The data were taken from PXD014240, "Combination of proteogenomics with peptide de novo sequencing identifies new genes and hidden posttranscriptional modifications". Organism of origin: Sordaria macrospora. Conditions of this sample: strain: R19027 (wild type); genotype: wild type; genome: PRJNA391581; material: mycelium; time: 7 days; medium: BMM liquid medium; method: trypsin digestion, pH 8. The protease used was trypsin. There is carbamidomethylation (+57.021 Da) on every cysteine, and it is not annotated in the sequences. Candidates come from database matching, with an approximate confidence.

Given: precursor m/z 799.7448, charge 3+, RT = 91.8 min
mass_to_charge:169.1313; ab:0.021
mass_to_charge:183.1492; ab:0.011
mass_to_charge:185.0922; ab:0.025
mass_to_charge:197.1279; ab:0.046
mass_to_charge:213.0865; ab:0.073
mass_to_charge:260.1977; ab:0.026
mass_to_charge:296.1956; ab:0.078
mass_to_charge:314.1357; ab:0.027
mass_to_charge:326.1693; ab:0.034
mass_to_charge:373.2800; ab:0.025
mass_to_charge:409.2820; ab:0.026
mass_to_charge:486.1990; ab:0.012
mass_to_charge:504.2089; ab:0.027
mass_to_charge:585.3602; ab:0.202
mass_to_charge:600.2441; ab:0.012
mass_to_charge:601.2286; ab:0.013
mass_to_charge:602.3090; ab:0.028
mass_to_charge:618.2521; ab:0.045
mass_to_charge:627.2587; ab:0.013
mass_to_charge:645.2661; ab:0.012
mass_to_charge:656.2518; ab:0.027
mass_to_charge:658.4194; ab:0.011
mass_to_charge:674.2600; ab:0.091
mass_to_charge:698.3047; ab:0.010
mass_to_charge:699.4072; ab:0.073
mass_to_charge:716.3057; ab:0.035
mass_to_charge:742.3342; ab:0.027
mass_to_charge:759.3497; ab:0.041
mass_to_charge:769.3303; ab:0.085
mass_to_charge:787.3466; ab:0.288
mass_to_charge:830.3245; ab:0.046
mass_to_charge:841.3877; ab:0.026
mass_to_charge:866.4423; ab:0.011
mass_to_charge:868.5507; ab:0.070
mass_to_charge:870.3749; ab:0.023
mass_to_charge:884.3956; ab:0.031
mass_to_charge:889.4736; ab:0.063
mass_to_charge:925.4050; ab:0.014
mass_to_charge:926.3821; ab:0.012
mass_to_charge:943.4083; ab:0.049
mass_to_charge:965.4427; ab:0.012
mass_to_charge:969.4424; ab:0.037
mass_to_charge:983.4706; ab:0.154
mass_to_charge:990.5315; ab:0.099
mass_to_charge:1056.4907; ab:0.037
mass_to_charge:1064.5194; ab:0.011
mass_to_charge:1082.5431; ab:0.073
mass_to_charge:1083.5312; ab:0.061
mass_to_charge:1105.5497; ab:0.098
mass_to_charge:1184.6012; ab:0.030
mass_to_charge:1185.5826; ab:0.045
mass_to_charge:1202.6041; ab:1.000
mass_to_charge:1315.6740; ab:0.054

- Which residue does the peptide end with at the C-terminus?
  K, lysine.

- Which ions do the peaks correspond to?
  260.1977: y2, 373.2800: y3, 585.3602: y5, 699.4072: y6, 889.4736: y7, 990.5315: y8, 1105.5497: y9, 1202.6041: y10, 1315.6740: y11, 674.2600: b7, 787.3466: b8, 884.3956: b9, 983.4706: b10, 1082.5431: b11, 1184.6012: y10-H2O, 1185.5826: y10-NH3, 656.2518: b7-H2O, 769.3303: b8-H2O, 965.4427: b10-H2O, 1064.5194: b11-H2O, 759.3497: a8, 185.0922: int. PD-CO, 197.1279: int. PV, 213.0865: int. PD, 296.1956: int. PVV, 314.1357: int. PDT, 326.1693: int. DIP, 409.2820: int. IPVV, 504.2089: int. PDTW(+3.99), 618.2521: int. PDTW(+3.99)N

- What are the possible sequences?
  AAEGETDIPVVIPDTW(+3.99)NPDILK (fairly confident, 90%)

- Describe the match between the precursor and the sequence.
  We calculate m/z 799.7443, so the error is +0.6 ppm.

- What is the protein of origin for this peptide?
  methionine--tRNA ligase (SMACR_05195, A0A8S8ZUZ7), residues 556 to 577.

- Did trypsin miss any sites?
  There are none.